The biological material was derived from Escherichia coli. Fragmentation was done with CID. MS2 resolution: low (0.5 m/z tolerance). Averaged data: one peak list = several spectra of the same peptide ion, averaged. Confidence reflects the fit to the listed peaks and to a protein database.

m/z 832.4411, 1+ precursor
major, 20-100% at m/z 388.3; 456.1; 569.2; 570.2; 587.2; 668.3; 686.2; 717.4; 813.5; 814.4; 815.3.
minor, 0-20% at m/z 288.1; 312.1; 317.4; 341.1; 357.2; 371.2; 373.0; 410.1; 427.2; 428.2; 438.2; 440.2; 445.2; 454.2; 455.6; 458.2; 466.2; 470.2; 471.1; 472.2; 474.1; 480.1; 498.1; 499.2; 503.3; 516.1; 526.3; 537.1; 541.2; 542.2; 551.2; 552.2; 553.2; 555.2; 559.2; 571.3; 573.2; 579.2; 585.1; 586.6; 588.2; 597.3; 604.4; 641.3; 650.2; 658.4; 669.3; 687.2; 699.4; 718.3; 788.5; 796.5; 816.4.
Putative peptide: DLTDAAVK
P(correct): 0.99
Formula: C35H61N9O14; Monoisotopic mass: 831.4338 Da; Backbone bonds with an ion: 7 of 7; Residues the ladder does not order: none
Explained peaks:
mz,ion
388.3,y_4
427.2,b_4-H2O
498.1,b_5-H2O
499.2,b_5-H2O isotope
503.3,y_5
516.1,b_5
559.2,a_6
569.2,b_6-H2O
570.2,b_6-H2O isotope
587.2,b_6
588.2,b_6 isotope
604.4,y_6
668.3,b_7-H2O
669.3,b_7-H2O isotope
686.2,b_7
687.2,b_7 isotope
699.4,y_7-H2O
717.4,y_7
718.3,y_7 isotope
814.4,precursor-H2O